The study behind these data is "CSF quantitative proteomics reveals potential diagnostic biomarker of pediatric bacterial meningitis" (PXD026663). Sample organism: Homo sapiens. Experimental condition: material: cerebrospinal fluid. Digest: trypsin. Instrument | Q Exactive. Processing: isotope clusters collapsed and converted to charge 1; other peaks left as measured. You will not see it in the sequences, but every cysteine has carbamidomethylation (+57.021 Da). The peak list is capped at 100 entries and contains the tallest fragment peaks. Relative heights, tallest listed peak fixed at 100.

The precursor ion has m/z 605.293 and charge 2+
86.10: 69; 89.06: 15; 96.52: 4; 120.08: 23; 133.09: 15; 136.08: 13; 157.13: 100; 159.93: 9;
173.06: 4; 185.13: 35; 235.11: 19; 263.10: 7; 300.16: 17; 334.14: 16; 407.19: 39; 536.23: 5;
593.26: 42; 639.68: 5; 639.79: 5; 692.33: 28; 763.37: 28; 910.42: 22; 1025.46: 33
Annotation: 407.19 is y3 +YN[Ammonia-loss]K, 536.23 is y4 +E, 593.26 is y5 +G, 692.33 is y6 +V, 763.37 is y7 +A, 910.42 is y8 +F, 1025.46 is y9 +D, 185.13 is b2 +AL, 300.16 is b3 +D, 157.13 is a2, 235.11 is int. DF-CO, 263.10 is int. DF, 334.14 is int. DFA, 86.10 is imm. L/I, 120.08 is imm. F, 136.08 is imm. Y
Potential peptides: {"ALDFAVGEYN[Ammonia-loss]K": "75%", "another sequence or form": "25%"}